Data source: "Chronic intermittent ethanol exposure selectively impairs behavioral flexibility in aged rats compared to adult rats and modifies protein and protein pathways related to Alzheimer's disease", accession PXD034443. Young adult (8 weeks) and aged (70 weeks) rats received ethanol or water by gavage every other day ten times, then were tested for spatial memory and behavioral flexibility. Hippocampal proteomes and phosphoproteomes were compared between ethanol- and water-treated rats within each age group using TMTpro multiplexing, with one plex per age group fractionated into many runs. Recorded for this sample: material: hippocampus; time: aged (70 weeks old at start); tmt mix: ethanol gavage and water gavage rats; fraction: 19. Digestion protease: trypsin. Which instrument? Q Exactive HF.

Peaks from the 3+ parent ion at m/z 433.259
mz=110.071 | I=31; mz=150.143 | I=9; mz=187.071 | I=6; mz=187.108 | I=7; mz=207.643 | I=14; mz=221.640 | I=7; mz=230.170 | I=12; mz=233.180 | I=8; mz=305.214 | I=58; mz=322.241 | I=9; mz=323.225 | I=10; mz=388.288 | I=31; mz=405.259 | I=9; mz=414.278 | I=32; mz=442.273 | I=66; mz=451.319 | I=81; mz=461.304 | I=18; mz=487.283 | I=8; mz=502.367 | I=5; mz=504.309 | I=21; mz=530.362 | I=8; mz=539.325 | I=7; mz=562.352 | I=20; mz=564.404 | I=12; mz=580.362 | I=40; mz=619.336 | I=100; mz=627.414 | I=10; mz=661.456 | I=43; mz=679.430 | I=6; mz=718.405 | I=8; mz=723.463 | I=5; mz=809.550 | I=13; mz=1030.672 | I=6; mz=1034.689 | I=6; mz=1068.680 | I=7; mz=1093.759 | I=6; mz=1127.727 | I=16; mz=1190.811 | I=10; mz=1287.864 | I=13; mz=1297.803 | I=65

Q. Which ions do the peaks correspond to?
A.
b4	619.336
y1	451.319
cleaved tag	305.214
y2	580.362
b3	504.309
y2-H2O	562.352
b5	718.405
y3	679.430

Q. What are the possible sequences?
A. (tmtpro)-AGADVEK(tmtpro) (confidence 0.98)

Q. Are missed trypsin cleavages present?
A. There are none.